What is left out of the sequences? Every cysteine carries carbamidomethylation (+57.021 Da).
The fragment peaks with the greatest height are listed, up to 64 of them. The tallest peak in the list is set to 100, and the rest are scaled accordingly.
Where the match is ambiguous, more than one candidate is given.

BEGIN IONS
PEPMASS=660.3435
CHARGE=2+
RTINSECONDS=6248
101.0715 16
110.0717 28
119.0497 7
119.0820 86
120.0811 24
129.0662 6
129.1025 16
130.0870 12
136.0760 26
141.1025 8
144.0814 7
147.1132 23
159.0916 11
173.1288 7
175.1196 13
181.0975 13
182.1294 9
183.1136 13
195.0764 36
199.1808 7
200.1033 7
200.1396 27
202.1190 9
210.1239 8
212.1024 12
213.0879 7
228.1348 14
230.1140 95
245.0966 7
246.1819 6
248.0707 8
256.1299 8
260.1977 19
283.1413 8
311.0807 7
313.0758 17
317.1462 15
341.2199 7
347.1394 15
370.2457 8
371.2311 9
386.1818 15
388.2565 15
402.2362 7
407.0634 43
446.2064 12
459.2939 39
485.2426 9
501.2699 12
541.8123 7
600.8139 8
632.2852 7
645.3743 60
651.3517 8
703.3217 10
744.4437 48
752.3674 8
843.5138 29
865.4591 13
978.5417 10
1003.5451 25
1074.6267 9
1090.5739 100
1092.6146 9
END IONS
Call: TQSCVVWAQIK (prob. 99%)
PTMs: only the fixed ones
Calculated mass: 1318.6704 Da
Mass error: +1.6 ppm
Share of listed intensity explained: 53%
Neutral mass: 1318.672 Da
Fragment annotation: 147.1132 [y1+ +K] | 260.1977 [y2+ +I] | 388.2565 [y3+ +Q] | 459.2939 [y4+ +A] | 645.3743 [y5+ +W] | 744.4437 [y6+ +V] | 843.5138 [y7+ +V] | 1003.5451 [y8+ +C] | 1090.5739 [y9+ +S] | 230.1140 [b2+ +TQ] | 317.1462 [b3+ +S] | 129.1025 [y1-H2O+] | 130.0870 [y1-NH3+] | 370.2457 [y3-H2O+] | 371.2311 [y3-NH3+] | 600.8139 [y10-H2O++] | 212.1024 [b2-H2O+] | 213.0879 [b2-NH3+] | 202.1190 [a2+] | 200.1033 [int. AQ] | 248.0707 [int. SC] | 347.1394 [int. SCV] | 386.1818 [int. WAQ] | 446.2064 [int. SCVV] | 101.0715 [Q immonium] | 159.0916 [W immonium]

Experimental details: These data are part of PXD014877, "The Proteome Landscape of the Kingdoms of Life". The sample: organism: Gallus gallus; fraction: high-pH fraction 7. Digested with trypsin. Spectra from Q Exactive, fragmentation method HCD.